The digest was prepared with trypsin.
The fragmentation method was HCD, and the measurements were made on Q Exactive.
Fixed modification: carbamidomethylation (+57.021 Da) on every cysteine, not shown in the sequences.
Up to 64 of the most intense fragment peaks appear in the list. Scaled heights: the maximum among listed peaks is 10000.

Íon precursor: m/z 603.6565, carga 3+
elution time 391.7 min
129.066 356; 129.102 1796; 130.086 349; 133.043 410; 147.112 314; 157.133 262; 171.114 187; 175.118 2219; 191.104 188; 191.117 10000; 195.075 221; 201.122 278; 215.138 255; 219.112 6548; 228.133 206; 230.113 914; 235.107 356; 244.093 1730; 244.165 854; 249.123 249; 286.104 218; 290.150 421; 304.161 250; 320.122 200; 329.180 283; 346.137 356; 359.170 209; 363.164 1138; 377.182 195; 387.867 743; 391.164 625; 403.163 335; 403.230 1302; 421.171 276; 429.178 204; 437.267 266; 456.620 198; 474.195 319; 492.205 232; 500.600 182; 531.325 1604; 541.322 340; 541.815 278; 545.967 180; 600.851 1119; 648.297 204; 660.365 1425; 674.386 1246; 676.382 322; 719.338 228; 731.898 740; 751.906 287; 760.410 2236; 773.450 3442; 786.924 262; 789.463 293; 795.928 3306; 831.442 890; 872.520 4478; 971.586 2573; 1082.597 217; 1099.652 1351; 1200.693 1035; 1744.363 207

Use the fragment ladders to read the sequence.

The neutral mass calculated from the precursor m/z 603.6565 and charge 3+ is 1807.948 Da.

y ladder, read from the C-terminal end, beginning with water plus a proton (19.018):
y1 175.118: +156.100 = R
y2 304.161: +129.043 = E
y3 403.230: +99.069 = V
y4 531.325: +128.095 = K
y5 660.365: +129.040 = E
y6 773.450: +113.085 = L/I
y7 872.520: +99.070 = V
y8 971.586: +99.066 = V
y9 1099.652: +128.066 = Q
y10 1200.693: +101.041 = T
Spacing between the final y ion and MH+: 608.26 = residues left unassigned

With a proton (1.007) as the starting point, the b ladder from the N-terminus reads:
b2 219.112: +218.105 = a gap that may be A + F (this step gives no order)
b3 290.150: +71.038 = A

Between the cleavages of b 290.150 and y 1200.693, by the precursor mass: 319.12 = residues left unassigned

Combined: (218.105 Da)A(319.12 Da)TQVVLEKVER. These steps give only the mass of each gap. L = Leu or Ile.

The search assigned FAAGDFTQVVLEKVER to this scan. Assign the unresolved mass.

FA accounts for the 218.105 gap (calc. 218.106).
GDF accounts for the 319.12 gap (calc. 319.117).
The whole peptide comes to 1807.947 Da, against 1807.948 measured.

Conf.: 99%
Peaks accounted for: internal-AG (129.066), y1 (175.118), a2 (191.117), b2 (219.112), internal-QV (228.133), internal-TQ (230.113), internal-AGD (244.093), internal-FT (249.123), b3 (290.150), y2 (304.161), internal-GDF (320.122), internal-TQV (329.180), internal-FTQ-H2O (359.170), internal-FTQ (377.182), internal-AGDF (391.164), y3 (403.230), internal-GDFT (421.171), internal-DFTQ (492.205), y4 (531.325), y9-H2O^2 (541.322), y9-NH3^2 (541.815), y10^2 (600.851), y5 (660.365), y11^2 (674.386), y12^2 (731.898), y13^2 (760.410), y6 (773.450), y14-H2O^2 (786.924), y14^2 (795.928), y15^2 (831.442), y7 (872.520), y8 (971.586), y9 (1099.652), y10 (1200.693)